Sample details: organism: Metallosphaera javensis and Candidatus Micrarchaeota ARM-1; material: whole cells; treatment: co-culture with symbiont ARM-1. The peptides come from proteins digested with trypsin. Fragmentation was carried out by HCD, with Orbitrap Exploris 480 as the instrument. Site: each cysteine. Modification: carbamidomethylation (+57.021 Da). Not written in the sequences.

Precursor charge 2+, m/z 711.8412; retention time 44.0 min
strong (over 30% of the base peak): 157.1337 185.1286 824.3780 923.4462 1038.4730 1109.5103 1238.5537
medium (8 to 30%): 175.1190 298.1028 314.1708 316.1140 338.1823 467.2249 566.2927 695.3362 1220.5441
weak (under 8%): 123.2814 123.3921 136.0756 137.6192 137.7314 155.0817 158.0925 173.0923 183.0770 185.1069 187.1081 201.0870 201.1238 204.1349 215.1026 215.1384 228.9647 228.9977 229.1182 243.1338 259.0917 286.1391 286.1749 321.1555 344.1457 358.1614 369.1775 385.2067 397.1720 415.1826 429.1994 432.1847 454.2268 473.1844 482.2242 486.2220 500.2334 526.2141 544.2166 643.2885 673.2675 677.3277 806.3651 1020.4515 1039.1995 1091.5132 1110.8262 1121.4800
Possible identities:
- ALEADVEEVEYR, probability 0.99
PTMs: none | Chemical formula: C61H95N15O24 | Precursor error: +0.3 ppm | Explained intensity: 93% | Bonds covered: 10 of 11 | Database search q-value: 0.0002 | Measured neutral mass: 1421.668 Da | Order not fixed by the main ion series: A1-L2
Fragment annotation:
- 157.1337: a2
- 185.1286: b2
- 824.3780: y6
- 1109.5103: y9
- 1038.4730: y8
- 1238.5537: y10
- 923.4462: y7
- 695.3362: y5
- 314.1708: b3
- 338.1823: y2
- 566.2927: y4
- 467.2249: y3
- 298.1028: int. EAD-H2O
- 175.1190: y1
- 316.1140: int. EAD
- 1220.5441: y10-H2O
- 243.1338: int. LE
- 173.0923: int. EA-CO
- 500.2334: b5
- 183.0770: int. EA-H2O
- 201.0870: int. EA
- 806.3651: y6-H2O
- 215.1384: int. LE-CO
- 187.1081: int. DV-CO
- 429.1994: int. LEAD
- 259.0917: int. EE
- 358.1614: int. VEE
- 385.2067: b4
- 415.1826: int. EADV
- 229.1182: int. VE
- 158.0925: y1-NH3
- 286.1391: int. ADV
- 321.1555: y2-NH3
- 677.3277: y5-H2O
- 473.1844: int. DVEE
- 482.2242: b5-H2O
- 344.1457: int. DVE
- 201.1238: int. VE-CO
- 215.1026: int. DV
- 286.1749: a3
- 136.0756: imm Y